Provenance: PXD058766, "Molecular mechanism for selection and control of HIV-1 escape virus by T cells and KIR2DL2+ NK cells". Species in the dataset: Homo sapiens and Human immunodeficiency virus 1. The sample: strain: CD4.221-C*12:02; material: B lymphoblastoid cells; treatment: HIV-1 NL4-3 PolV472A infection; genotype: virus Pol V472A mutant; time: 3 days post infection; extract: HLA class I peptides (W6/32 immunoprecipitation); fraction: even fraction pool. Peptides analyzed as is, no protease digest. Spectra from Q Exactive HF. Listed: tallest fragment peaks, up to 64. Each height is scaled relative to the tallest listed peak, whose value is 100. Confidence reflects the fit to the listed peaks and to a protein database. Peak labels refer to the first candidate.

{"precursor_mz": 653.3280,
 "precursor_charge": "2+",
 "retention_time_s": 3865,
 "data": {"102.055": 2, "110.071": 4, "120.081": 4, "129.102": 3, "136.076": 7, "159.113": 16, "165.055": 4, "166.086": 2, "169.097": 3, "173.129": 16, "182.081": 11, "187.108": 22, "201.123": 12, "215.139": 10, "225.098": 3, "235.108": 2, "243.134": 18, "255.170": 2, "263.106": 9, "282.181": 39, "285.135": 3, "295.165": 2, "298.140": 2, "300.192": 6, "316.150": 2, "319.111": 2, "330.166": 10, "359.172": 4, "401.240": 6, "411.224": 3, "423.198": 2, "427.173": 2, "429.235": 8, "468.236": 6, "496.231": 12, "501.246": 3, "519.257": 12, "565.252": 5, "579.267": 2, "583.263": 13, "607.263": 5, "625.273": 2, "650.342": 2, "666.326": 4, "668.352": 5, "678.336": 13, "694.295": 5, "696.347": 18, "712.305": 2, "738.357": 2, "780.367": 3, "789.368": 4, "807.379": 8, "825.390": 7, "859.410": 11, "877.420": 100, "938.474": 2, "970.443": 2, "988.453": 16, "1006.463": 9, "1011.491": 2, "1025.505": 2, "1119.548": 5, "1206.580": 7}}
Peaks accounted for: 182.081: y1 +Y, 295.165: y2 +L, 519.257: y4 +HS, 666.326: y5 +F, 780.367: y6 +N, 877.420: y7 +P, 1006.463: y8 +E, 1119.548: y9 +I, 1206.580: y10 +S, 187.108: b2 +VS, 300.192: b3 +I, 429.235: b4 +E, 1011.491: b9, 501.246: y4-18, 859.410: y7-18, 988.453: y8-18, 169.097: b2-18, 282.181: b3-18, 411.224: b4-18, 159.113: a2, 401.240: a4, 173.129: int SI-28, 201.123: int SI, 215.139: int IE-28, 225.098: int HS, 243.134: int IE, 285.135: int FH, 330.166: int SIE, 359.172: int PNF, 496.231: int PNFH, 583.263: int PNFHS, 696.347: int PNFHSL, 102.055: Imm-E, 110.071: Imm-H, 120.081: Imm-F, 136.076: Imm-Y
Top candidate: VSIEPNFHSLY (0.99)
Theoretical neutral mass: 1304.6401 Da
Organism: Homo sapiens
Order taken from the database: H8-S9